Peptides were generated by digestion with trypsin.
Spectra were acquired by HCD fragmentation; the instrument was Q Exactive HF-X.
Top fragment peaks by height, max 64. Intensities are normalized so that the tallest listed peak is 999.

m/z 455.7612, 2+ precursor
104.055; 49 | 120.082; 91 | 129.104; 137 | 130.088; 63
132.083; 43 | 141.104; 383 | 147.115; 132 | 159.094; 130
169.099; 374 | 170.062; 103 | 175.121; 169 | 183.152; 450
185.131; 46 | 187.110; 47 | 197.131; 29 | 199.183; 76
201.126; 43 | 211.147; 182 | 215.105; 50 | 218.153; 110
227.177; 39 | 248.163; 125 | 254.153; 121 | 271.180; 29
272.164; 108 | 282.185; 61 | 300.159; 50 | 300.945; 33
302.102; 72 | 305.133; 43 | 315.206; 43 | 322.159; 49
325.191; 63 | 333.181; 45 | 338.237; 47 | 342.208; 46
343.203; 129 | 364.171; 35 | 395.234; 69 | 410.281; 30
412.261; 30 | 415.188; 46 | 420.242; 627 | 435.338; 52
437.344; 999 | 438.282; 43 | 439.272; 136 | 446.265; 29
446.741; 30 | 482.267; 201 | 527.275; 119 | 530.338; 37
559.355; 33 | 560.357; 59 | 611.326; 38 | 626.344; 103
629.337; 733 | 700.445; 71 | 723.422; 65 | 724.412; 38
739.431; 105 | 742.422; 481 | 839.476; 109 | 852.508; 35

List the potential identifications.
APIFSFTK
ID confidence: confident, 99%

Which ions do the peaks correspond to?
y1: 147.115
y2: 248.163
y3: 395.234
y4: 482.267
y5: 629.337
y6: 742.422
y7: 839.476
y7^2+: 420.242
b2: 169.099
b3: 282.185
y1-H2O: 129.104
y1-NH3: 130.088
y5-H2O: 611.326
y6-H2O: 724.412
a2: 141.104
internal PI-CO: 183.152
internal PI: 211.147
Imm-F: 120.082

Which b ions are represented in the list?
b2 and b3.

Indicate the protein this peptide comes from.
Carbamoyl phosphate synthase large chain (carB, A0ABS7V3S6, Leuconostoc gelidum), residues 885 to 892 (not unique: other genes encoding it, 1).